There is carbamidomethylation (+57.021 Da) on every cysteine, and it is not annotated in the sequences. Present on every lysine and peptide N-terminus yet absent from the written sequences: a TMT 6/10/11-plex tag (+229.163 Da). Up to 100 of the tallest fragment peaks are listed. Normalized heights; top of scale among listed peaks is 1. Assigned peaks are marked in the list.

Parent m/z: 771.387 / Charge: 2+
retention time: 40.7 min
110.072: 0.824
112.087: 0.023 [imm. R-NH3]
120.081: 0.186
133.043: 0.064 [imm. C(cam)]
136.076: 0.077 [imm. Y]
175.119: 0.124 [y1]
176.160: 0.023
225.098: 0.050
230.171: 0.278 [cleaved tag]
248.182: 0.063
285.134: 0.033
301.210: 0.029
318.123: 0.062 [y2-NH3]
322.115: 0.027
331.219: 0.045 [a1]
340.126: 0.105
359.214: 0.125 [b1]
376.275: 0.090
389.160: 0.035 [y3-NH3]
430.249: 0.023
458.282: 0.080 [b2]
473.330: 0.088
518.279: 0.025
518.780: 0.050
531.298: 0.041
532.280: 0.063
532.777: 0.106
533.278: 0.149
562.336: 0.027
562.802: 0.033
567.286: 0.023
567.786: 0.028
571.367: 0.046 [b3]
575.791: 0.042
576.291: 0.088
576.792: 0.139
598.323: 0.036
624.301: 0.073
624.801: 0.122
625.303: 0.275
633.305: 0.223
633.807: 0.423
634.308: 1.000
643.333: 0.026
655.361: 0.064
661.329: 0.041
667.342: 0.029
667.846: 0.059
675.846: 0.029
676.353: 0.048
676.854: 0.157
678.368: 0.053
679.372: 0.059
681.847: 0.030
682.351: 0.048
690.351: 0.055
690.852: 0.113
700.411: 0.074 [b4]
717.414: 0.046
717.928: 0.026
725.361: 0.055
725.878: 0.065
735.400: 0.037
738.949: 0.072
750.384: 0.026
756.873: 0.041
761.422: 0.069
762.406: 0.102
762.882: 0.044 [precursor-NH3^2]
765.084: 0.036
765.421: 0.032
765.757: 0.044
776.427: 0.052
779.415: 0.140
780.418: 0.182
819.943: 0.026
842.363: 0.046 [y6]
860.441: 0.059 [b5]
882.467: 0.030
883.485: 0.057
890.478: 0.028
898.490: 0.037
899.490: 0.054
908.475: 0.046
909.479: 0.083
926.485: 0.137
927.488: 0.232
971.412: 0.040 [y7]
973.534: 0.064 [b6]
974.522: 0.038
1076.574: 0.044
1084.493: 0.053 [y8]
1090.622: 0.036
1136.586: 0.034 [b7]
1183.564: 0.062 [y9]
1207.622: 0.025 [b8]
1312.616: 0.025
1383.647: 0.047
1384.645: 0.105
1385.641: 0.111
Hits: {"EVIECLYACR": "90%"}
PTMs: only the fixed ones
Theoretical neutral mass: 1540.7581 Da
Cleavages seen: 9 of 9
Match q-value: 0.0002
Taxon: Rattus norvegicus
Observed mass: 1540.759 Da
Order taken from the database: none

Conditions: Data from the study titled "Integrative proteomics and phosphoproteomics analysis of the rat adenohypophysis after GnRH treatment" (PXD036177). The sample was sourced from Rattus norvegicus. Protease used: trypsin. The instrument in this experiment was Q Exactive HF; ions were fragmented by HCD.